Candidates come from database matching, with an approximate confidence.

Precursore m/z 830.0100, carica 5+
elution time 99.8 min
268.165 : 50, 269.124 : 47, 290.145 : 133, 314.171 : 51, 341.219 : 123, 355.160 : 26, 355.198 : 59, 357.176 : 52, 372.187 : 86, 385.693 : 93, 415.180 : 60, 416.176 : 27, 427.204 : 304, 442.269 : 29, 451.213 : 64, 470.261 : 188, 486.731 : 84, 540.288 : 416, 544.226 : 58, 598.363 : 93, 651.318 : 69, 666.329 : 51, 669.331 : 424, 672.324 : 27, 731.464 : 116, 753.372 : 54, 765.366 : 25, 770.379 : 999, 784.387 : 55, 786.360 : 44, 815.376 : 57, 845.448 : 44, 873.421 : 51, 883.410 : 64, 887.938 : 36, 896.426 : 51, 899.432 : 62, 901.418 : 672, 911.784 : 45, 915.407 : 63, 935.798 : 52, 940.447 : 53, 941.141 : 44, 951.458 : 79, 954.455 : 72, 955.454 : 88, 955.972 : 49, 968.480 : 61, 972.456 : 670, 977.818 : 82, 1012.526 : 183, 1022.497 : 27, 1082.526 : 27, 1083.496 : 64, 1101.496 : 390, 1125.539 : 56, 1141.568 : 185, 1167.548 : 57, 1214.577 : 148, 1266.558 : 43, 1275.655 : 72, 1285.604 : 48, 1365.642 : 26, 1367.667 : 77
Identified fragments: y2 +DR (290.145) | y3 +H (427.204) | y4 +L (540.288) | y5 +E (669.331) | y6 +T (770.379) | y6^2+ (385.693) | y7 +M (901.418) | y7^2+ (451.213) | y8 +A (972.456) | y8^2+ (486.731) | y9 +E (1101.496) | y10 +L (1214.577) | y14^2+ (815.376) | y16^2+ +HI (940.447) | y28^3+ (1083.496) | b3 +ILN (341.219) | b4 +E (470.261) | b5 +K (598.363) | b9 (1012.526) | b10 +E (1141.568) | b12 +PE (1367.667) | b26^3+ (977.818) | y5-18 (651.318) | y7-18 (883.410) | y8-18 (954.455) | y20-17^2+ (1167.548) | a4 (442.269) | LEA internal (314.171) | EKP internal (355.198) | LNE internal (357.176) | NEK internal (372.187) | PTTD internal (415.180) | TDAQ internal (416.176) | PTTDE internal (544.226) | y8-18 iso1 (955.454)
Suggested sequence: ILNEKPTTDEPEKAVEDINEHITDAQLEAMTELHDR selected as M+1 (highly likely)
Formula: C175H282N48O66S; Calculated mass: 4143.9906 Da; Explained intensity: 81%; Taxon: Homo sapiens; Precursor neutral mass: 4145.014 Da (M+1 peak); Order taken from the database: I1-N3, P6-T8, P11-E12, K13-E20, H21-I22, T23-Q26, D35-R36

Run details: Sample: Homo sapiens. Digested with trypsin. Fragmented by HCD.